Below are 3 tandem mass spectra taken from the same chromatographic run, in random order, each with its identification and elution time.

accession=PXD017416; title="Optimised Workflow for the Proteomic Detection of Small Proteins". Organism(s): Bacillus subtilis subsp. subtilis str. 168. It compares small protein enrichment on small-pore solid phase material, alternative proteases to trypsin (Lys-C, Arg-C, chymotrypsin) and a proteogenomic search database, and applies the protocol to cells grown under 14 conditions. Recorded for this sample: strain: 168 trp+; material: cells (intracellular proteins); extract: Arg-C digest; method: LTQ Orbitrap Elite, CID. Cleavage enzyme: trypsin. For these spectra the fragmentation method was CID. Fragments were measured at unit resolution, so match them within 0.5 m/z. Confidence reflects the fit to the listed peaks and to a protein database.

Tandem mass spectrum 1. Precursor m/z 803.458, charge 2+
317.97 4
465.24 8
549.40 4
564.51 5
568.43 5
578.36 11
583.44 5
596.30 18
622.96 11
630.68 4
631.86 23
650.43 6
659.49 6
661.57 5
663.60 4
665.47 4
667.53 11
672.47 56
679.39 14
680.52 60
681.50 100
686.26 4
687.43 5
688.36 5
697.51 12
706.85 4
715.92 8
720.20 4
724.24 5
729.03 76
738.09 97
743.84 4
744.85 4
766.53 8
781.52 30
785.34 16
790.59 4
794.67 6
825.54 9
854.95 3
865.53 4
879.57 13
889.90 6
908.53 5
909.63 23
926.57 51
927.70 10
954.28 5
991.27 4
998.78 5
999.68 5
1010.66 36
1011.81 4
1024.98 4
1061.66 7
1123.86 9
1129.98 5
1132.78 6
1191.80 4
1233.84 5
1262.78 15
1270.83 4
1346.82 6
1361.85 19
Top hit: SFTFITKTPPAAVLL - 99%
Identified fragments:
317.97 4 unknown
465.24 8 b4-H2O
549.40 4 unknown
564.51 5 unknown
568.43 5 a5
578.36 11 b5-H2O
583.44 5 y6
596.30 18 b5
622.96 11 b12-H2O++
630.68 4 unknown
631.86 23 b12++
650.43 6 unknown
659.49 6 unknown
661.57 5 unknown
663.60 4 unknown
665.47 4 unknown
667.53 11 unknown
672.47 56 unknown
679.39 14 b6-H2O
680.52 60 y7
681.50 100 b13++
686.26 4 unknown
687.43 5 unknown
688.36 5 unknown
697.51 12 b6
706.85 4 unknown
715.92 8 unknown
720.20 4 unknown
724.24 5 unknown
729.03 76 unknown
738.09 97 b14++
743.84 4 unknown
744.85 4 unknown
766.53 8 unknown
781.52 30 y8
785.34 16 unknown
790.59 4 unknown
794.67 6 parent-H2O++
825.54 9 b7
854.95 3 unknown
865.53 4 unknown
879.57 13 unknown
889.90 6 unknown
908.53 5 b8-H2O
909.63 23 y9
926.57 51 b8
927.70 10 b8 iso1
954.28 5 unknown
991.27 4 unknown
998.78 5 unknown
999.68 5 unknown
1010.66 36 y10
1011.81 4 y10 iso1
1024.98 4 unknown
1061.66 7 unknown
1123.86 9 y11
1129.98 5 unknown
1132.78 6 unknown
1191.80 4 b11
1233.84 5 unknown
1262.78 15 b12
1270.83 4 y12
1346.82 6 unknown
1361.85 19 b13
RT: 52.4 min

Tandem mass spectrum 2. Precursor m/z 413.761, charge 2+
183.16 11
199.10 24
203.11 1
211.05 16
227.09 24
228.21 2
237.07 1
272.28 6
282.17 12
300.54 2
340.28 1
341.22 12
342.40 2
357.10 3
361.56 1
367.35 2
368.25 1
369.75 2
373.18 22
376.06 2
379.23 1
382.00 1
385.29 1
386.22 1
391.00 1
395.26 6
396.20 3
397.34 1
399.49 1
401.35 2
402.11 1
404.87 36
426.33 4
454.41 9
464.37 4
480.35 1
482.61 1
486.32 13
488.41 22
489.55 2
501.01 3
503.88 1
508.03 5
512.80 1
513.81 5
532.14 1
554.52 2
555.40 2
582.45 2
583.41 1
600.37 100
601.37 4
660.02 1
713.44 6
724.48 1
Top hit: ILNLTPR - 99%
Identified fragments:
183.16 11 unknown
199.10 24 a2
203.11 1 unknown
211.05 16 unknown
227.09 24 b2
228.21 2 unknown
237.07 1 unknown
272.28 6 y2
282.17 12 unknown
300.54 2 unknown
340.28 1 unknown
341.22 12 b3
342.40 2 unknown
357.10 3 unknown
361.56 1 unknown
367.35 2 unknown
368.25 1 unknown
369.75 2 unknown
373.18 22 y3
376.06 2 unknown
379.23 1 unknown
382.00 1 unknown
385.29 1 unknown
386.22 1 unknown
391.00 1 unknown
395.26 6 unknown
396.20 3 unknown
397.34 1 unknown
399.49 1 unknown
401.35 2 unknown
402.11 1 unknown
404.87 36 parent-H2O++
426.33 4 a4
454.41 9 b4
464.37 4 unknown
480.35 1 unknown
482.61 1 unknown
486.32 13 y4
488.41 22 unknown
489.55 2 unknown
501.01 3 unknown
503.88 1 unknown
508.03 5 unknown
512.80 1 unknown
513.81 5 unknown
532.14 1 unknown
554.52 2 unknown
555.40 2 b5
582.45 2 unknown
583.41 1 unknown
600.37 100 y5
601.37 4 y5 iso1
660.02 1 unknown
713.44 6 y6
724.48 1 unknown
RT: 26.9 min

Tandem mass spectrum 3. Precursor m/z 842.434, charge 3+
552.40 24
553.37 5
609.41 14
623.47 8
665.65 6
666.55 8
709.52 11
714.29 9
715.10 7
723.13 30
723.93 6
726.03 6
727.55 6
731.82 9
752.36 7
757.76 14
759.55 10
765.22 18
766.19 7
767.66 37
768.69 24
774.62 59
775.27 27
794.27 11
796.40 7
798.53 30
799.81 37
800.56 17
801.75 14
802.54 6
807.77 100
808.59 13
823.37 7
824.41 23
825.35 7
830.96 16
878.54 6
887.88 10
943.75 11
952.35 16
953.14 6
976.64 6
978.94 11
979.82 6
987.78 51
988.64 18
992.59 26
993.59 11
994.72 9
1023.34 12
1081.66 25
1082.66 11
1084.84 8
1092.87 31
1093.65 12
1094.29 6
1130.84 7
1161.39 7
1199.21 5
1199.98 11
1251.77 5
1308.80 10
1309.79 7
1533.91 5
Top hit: KHSKPTQANPQGGISNQEAPIHVS - 99%
Identified fragments:
552.40 24 y5
553.37 5 y5 iso1
609.41 14 b11++
623.47 8 y6
665.65 6 unknown
666.55 8 b13++
709.52 11 unknown
714.29 9 unknown
715.10 7 unknown
723.13 30 b14++
723.93 6 unknown
726.03 6 unknown
727.55 6 unknown
731.82 9 unknown
752.36 7 y7
757.76 14 unknown
759.55 10 unknown
765.22 18 unknown
766.19 7 unknown
767.66 37 y15++
768.69 24 unknown
774.62 59 b22+++
775.27 27 unknown
794.27 11 unknown
796.40 7 unknown
798.53 30 unknown
799.81 37 y23+++
800.56 17 unknown
801.75 14 unknown
802.54 6 unknown
807.77 100 b23+++ or b7
808.59 13 unknown
823.37 7 b16++
824.41 23 y16++
825.35 7 unknown
830.96 16 unknown
878.54 6 b8
887.88 10 b17++
943.75 11 unknown
952.35 16 b18++
953.14 6 unknown
976.64 6 y9-H2O
978.94 11 unknown
979.82 6 unknown
987.78 51 b19++
988.64 18 unknown
992.59 26 b9
993.59 11 b9 iso1
994.72 9 unknown
1023.34 12 y20++
1081.66 25 y10
1082.66 11 y10 iso1
1084.84 8 unknown
1092.87 31 b21++
1093.65 12 unknown
1094.29 6 unknown
1130.84 7 y22++
1161.39 7 b22++
1199.21 5 y23++
1199.98 11 unknown
1251.77 5 y12
1308.80 10 y13
1309.79 7 y13 iso1
1533.91 5 y15
RT: 15.5 min